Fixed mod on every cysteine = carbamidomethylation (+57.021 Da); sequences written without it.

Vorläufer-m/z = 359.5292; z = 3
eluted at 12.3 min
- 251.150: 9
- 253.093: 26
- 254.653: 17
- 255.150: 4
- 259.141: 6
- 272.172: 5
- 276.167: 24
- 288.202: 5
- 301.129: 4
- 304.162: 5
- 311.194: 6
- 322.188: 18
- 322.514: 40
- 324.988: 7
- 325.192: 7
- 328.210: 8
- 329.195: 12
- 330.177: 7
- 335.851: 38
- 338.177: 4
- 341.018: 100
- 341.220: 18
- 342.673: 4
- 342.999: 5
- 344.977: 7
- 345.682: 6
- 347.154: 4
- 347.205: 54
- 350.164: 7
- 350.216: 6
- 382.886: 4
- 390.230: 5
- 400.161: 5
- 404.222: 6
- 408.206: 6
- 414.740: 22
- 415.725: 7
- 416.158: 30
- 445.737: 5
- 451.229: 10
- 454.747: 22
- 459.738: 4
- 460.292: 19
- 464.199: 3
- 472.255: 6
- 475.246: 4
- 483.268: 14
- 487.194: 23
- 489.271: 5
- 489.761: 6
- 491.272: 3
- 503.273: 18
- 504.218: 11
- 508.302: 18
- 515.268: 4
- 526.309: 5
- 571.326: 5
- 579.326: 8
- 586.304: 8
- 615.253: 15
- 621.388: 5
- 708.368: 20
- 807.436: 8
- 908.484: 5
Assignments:
322.188 → y2 +FR
451.229 → y3 +E
579.326 → y4 +K
708.368 → y5 +E
807.436 → y6 +V
404.222 → y6^2
908.484 → y7 +T
454.747 → y7^2
503.273 → y8^2 +P
335.851 → y8^3
345.682 → y5-H2O^2
445.737 → y7-H2O^2
Match: APTVEKEFR
Reliability: firm
Modifications: none; Calculated mass: 1075.5662 Da; Error: -0.4 ppm; Matched intensity: 20%; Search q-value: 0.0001; Protein: Membrane protein (MXAN_6520, Q1CY80); Residues: 694-702; Protein's organism: Myxococcus xanthus; Order taken from the database: F8-R9
Probable second peptide in the scan: DHYAQLATR, charge 3, m/z 358.85; its peaks: b2 253.093, y2 276.167, y3 347.205, b3 416.158, b4 487.194, b5 615.253

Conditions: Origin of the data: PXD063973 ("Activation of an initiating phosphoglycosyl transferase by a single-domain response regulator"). The sample originates from Myxococcus xanthus DK 1622. Experimental condition: strain: DK1622 background; material: cells. Protease for the digest: trypsin. Recorded with HCD fragmentation (instrument: Orbitrap Exploris 480).